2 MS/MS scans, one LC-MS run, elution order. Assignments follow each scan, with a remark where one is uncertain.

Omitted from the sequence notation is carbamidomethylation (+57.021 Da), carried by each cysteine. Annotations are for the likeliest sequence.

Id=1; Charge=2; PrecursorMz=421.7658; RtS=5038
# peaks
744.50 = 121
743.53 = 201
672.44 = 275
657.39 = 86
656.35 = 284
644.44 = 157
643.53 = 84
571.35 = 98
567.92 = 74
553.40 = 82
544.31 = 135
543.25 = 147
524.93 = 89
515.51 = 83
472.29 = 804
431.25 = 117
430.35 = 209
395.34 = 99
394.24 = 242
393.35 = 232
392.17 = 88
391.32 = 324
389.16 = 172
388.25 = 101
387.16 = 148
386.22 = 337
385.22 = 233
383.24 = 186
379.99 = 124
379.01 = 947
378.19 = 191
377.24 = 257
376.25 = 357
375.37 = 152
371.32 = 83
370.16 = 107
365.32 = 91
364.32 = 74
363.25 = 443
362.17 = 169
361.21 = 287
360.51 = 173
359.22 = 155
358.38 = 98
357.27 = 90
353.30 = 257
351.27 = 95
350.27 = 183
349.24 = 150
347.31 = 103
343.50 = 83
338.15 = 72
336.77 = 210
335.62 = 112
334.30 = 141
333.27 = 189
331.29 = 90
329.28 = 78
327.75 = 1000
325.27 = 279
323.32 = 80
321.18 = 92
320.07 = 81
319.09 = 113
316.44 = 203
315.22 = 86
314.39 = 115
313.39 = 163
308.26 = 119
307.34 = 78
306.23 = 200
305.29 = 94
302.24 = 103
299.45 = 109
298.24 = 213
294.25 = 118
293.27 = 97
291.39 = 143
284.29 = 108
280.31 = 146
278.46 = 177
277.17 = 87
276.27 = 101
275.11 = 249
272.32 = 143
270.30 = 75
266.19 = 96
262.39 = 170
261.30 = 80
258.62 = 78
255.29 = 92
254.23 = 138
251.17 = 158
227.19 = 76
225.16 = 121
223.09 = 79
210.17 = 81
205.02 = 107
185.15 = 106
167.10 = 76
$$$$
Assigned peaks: none
Top candidate: unidentified
Precursor neutral mass: 841.517 Da

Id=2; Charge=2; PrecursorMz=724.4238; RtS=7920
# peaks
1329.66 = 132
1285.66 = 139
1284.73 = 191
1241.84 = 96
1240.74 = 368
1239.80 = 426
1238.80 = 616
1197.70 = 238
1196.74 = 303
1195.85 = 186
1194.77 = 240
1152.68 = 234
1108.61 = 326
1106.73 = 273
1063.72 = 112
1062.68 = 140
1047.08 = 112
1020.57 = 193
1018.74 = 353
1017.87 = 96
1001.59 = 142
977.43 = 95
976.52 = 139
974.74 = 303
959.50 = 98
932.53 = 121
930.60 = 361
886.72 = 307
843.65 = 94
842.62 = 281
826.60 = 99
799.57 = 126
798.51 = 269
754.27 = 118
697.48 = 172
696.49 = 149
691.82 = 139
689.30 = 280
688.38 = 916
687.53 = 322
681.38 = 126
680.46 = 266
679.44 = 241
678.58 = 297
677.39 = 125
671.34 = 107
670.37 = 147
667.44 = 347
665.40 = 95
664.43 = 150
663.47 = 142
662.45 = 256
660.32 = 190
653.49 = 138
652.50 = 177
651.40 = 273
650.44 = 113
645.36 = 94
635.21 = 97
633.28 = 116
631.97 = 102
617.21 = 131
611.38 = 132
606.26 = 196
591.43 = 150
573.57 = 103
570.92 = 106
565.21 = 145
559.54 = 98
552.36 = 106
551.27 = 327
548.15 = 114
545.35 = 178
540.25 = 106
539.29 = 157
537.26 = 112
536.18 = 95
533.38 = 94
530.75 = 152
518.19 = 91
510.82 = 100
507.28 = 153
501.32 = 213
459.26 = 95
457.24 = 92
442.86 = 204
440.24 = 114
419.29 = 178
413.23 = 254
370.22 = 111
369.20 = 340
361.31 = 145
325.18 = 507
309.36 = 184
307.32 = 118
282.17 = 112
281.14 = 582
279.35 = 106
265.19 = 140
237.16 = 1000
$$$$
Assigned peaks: none
Top candidate: not identified
Precursor neutral mass: 1446.833 Da

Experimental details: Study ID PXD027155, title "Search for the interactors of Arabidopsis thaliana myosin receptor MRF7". Origin (species): Arabidopsis thaliana. Sample details: strain: Col-0; material: whole seedlings; genotype: wild type; treatment: GFP-Trap pull-down; time: 2 weeks; medium: half-strength MS agar; extract: GFP-Trap co-immunoprecipitate, in-gel trypsin digest. The protease used was trypsin. Spectra were recorded on LTQ Orbitrap Velos using CID fragmentation. Fragments were measured at unit resolution, so match them within 0.5 m/z.